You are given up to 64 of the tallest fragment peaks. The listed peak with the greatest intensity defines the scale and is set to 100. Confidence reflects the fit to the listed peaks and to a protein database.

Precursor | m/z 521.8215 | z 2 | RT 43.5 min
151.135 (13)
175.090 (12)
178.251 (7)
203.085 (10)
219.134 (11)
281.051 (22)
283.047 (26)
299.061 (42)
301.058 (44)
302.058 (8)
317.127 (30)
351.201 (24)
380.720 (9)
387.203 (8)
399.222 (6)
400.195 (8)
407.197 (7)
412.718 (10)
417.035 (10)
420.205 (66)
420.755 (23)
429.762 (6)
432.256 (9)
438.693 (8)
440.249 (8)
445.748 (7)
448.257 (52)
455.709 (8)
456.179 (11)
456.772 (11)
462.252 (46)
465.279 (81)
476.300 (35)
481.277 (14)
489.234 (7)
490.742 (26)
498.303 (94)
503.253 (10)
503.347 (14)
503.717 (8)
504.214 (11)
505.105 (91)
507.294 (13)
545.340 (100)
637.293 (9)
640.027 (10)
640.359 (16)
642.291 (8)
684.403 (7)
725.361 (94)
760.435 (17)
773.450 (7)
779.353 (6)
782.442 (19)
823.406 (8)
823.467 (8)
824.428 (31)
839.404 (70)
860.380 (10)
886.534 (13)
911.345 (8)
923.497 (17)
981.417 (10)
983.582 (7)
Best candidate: RLLDSVRAI
Posterior probability: 98%
Modifications: none; Elemental formula: C45H83N15O13; Monoisotopic mass: 1041.6295 Da; Precursor error: -1.0 ppm; Intensity explained: 18%; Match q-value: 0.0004; From protein: Gem-associated protein 4 (GEMIN4, P57678); Location: 949-957; Taxon: Homo sapiens; Observed mass: 1041.628 Da; Order not fixed by the main ion series: L3-D4, S5-V6, A8-I9
Ions assigned: 420.755 = b7++, 481.277 = b4-NH3, 498.303 = b4, 545.340 = y5, 684.403 = b6, 773.450 = y7, 886.534 = y8
Probable second peptide in the scan: AMNPVEHPF, 2+, precursor 521.24. Ions: 203.085 = b2, 317.127 = b3, 400.195 = y3, 642.291 = b6, 725.361 = y6, 779.353 = b7, 839.404 = y7

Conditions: Organism: Homo sapiens. Immunopeptidome study searching for HLA class I ligands derived from upstream open reading frames (uORFs) in malignant and benign tissues to find tumor-associated antigens. This deposit holds only benign CD34-enriched hematopoietic progenitor cells from five donors, each measured in 3 to 5 technical replicate injections. The sample: material: CD34-enriched hematopoietic progenitor cells from mobilized blood; clinical group: benign (no hematological malignancy); extract: HLA class I peptides (W6/32 immunoaffinity); method: nano-LC-MS/MS, Orbitrap Fusion Lumos, CID, positive. Peptides analyzed as is, no protease digest. Fragmentation: CID.